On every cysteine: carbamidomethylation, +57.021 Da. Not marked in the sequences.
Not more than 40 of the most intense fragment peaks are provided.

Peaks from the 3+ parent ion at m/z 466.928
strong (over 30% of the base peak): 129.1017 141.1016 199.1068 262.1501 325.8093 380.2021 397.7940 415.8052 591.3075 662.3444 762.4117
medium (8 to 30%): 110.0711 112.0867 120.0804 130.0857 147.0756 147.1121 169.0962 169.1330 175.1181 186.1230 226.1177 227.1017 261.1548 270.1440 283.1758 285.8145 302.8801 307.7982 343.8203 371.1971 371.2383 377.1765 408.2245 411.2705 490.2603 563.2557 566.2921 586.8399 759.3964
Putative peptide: PEPGKKPVSAFNK (prob. 0.99)
Molecular formula: C64H103N17O18; Share of listed intensity explained: 33%; Cleavages seen: 6 of 12
Annotation: {"y1 +K": 147.1121, "y2 +N": 261.1548, "y3 +F": 408.2245, "y5 +SA": 566.2921, "y7 +PV": 762.4117, "y11^2+": 586.8399, "b2 +PE": 227.1017, "y1-18": 129.1017, "y1-17": 130.0857, "a2": 199.1068, "internal-PGK": 283.1758, "internal-PGKK": 411.2705, "F immonium": 120.0804}

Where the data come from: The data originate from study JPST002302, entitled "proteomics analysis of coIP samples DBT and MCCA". Taxon: Mus musculus. Conditions of this sample: treatment: anti-DBT antibody pull-down. Peptides were produced with trypsin as the protease. MS/MS on Q Exactive, fragmentation by HCD.